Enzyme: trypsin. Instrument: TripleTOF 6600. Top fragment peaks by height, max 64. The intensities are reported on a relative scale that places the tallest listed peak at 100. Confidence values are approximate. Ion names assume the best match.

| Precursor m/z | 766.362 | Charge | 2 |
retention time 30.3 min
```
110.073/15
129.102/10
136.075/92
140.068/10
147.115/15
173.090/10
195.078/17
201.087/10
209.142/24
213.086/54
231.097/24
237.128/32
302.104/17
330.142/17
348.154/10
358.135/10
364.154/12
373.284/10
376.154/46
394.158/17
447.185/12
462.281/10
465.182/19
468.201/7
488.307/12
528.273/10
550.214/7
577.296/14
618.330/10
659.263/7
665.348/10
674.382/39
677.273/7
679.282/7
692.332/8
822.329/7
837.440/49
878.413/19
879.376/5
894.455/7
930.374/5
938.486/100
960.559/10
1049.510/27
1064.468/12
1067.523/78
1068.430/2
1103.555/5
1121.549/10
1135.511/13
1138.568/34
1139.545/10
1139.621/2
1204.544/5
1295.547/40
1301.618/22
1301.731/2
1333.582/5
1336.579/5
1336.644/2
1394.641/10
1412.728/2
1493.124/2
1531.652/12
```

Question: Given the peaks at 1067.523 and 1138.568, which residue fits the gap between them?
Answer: Taking the difference yields 71.045, in agreement with alanine (A), residue mass 71.037.

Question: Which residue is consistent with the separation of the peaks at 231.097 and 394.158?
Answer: Spacing 163.061 -> tyrosine (Y), residue mass 163.063.

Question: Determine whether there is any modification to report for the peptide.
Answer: No, none.

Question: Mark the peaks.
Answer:
y1 +K: 147.115
y3 +LL: 373.284
y4 +D: 488.307
y6 +GE: 674.382
y7 +Y: 837.440
y8 +T: 938.486
y9 +E: 1067.523
y10 +A: 1138.568
y11 +Y: 1301.618
b2 +ET: 231.097
b3 +Y: 394.158
y1-H2O: 129.102
y9-H2O: 1049.510
y10-NH3: 1121.549
b2-H2O: 213.086
b3-H2O: 376.154
b4-H2O: 447.185
b6-H2O: 677.273
internal-AE: 201.087
internal-YAE: 364.154
imm(Y): 136.075

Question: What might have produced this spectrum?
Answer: ETYAETYGEDLLK
Estimated confidence: 99%

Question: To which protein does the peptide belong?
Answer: Annexin (LOC101505987, A0A1S2Z701), residues 51 to 63.

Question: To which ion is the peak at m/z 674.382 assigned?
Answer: Peak at m/z 674.382, assigned y6: the last 6 residues (GEDLLK), charge 1+.

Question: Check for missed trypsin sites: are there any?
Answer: It has none.